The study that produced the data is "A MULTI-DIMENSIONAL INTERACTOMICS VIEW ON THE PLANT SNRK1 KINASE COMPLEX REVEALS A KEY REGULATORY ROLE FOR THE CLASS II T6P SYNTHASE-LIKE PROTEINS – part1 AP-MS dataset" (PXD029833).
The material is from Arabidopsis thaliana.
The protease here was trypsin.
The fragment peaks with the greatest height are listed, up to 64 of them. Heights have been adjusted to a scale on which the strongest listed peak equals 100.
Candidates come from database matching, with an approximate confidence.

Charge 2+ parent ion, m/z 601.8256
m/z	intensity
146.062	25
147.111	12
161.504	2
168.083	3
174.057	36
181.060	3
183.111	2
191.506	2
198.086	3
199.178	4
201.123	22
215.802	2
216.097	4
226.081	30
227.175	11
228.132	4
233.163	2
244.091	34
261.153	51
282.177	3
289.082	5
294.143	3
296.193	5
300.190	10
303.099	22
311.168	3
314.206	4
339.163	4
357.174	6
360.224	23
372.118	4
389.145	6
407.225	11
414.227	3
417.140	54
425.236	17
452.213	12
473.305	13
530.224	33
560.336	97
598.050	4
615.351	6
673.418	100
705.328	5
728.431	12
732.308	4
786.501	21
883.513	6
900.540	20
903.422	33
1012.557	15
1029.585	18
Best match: [Acetyl]-MENLISLVNK
Chance of being right: 99%
Other possibilities: nothing close
Share of listed intensity explained: 83% | Neutral mass: 1201.637 Da
Peak assignments:
* 146.062 = a1
* 147.111 = y1
* 174.057 = b1
* 183.111 = internal IS-H2O
* 199.178 = internal LI-CO
* 201.123 = internal IS
* 216.097 = internal EN-CO
* 226.081 = internal EN-H2O
* 227.175 = internal LI
* 228.132 = internal NL
* 244.091 = internal EN
* 261.153 = y2
* 282.177 = internal SLV-H2O
* 296.193 = internal LIS-H2O
* 300.190 = internal SLV
* 303.099 = b2
* 314.206 = internal LIS
* 339.163 = internal ENL-H2O
* 357.174 = internal ENL
* 360.224 = y3
* 389.145 = a3
* 417.140 = b3
* 473.305 = y4
* 530.224 = b4
* 560.336 = y5
* 673.418 = y6
* 786.501 = y7
* 883.513 = y8-NH3
* 900.540 = y8
* 1012.557 = y9-NH3
* 1029.585 = y9